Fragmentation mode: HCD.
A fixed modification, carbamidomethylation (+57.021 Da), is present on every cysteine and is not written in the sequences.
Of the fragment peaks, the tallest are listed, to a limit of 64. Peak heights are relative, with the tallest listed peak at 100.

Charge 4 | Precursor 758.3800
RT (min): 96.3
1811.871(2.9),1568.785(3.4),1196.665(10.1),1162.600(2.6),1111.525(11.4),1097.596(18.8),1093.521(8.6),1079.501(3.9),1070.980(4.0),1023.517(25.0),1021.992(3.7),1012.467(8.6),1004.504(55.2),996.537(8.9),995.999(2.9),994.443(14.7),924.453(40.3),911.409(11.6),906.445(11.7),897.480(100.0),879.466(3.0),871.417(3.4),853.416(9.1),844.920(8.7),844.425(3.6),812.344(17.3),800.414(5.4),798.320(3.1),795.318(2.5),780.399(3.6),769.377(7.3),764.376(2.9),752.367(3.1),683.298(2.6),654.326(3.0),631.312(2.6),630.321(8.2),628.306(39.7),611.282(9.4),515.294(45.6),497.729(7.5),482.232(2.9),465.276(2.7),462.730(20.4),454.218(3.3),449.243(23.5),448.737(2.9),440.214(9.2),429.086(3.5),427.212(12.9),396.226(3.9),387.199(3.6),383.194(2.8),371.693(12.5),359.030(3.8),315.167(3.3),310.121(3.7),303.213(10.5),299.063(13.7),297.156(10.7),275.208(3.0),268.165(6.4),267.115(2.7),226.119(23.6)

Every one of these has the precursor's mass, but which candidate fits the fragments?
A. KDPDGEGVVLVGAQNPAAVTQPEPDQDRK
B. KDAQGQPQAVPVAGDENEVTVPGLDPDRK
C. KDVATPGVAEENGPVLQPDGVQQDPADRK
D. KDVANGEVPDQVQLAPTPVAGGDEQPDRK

Answer: B (KDAQGQPQAVPVAGDENEVTVPGLDPDRK).

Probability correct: 0.99
Fragment ions: 303.21 y2 | 515.29 y4 | 630.32 y5 | 897.48 y8 | 449.24 y8++ | 1097.60 y10 | 1196.67 y11 | 1568.79 y14 | 1811.87 y17 | 906.45 y17++ | 1004.50 y19++ | 844.43 y24+++ | 315.17 b3 | 628.31 b6 | 853.42 b8 | 427.21 b8++ | 924.45 b9 | 462.73 b9++ | 1023.52 b10 | 879.47 y8-H2O | 996.00 y19-NH3++ | 226.12 b2-H2O | 297.16 b3-H2O | 482.23 b5-H2O | 611.28 b6-NH3 | 454.22 b9-NH3++ | 268.17 int(AVP) | 383.19 int(PGLD) | 396.23 int(PQAV) | 440.21 int(PVAGD)